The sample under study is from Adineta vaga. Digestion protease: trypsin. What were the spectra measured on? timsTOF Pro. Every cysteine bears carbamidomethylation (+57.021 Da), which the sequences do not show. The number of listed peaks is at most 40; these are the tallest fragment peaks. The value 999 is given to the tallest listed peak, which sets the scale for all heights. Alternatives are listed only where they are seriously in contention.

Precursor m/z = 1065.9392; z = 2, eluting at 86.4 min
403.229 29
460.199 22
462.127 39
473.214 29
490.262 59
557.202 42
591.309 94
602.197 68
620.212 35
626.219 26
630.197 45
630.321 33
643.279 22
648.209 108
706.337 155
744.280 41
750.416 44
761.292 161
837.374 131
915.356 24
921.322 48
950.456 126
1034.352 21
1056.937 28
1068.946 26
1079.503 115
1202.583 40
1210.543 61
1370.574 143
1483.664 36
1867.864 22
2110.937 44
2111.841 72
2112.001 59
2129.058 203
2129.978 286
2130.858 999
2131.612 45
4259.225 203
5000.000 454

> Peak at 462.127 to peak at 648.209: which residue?
Difference 186.082, in line with tryptophan (W) (residue mass 186.079).

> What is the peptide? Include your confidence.
EGDCWICMELMDTSLDR, probability 0.99

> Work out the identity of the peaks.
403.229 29 y3
460.199 22 internal CWI
462.127 39 b4
473.214 29 n/a
490.262 59 y4
557.202 42 n/a
591.309 94 y5
602.197 68 n/a
620.212 35 a5
626.219 26 n/a
630.197 45 b5-18
630.321 33 n/a
643.279 22 n/a
648.209 108 b5
706.337 155 y6
744.280 41 n/a
750.416 44 n/a
761.292 161 b6
837.374 131 y7
915.356 24 n/a
921.322 48 b7
950.456 126 y8
1034.352 21 b8-18
1056.937 28 precursor-18(2+)
1068.946 26 n/a
1079.503 115 y9
1202.583 40 n/a
1210.543 61 y10
1370.574 143 y11
1483.664 36 y12
1867.864 22 n/a
2110.937 44 n/a
2111.841 72 n/a
2112.001 59 n/a
2129.058 203 n/a
2129.978 286 n/a
2130.858 999 precursor
2131.612 45 n/a
4259.225 203 n/a
5000.000 454 n/a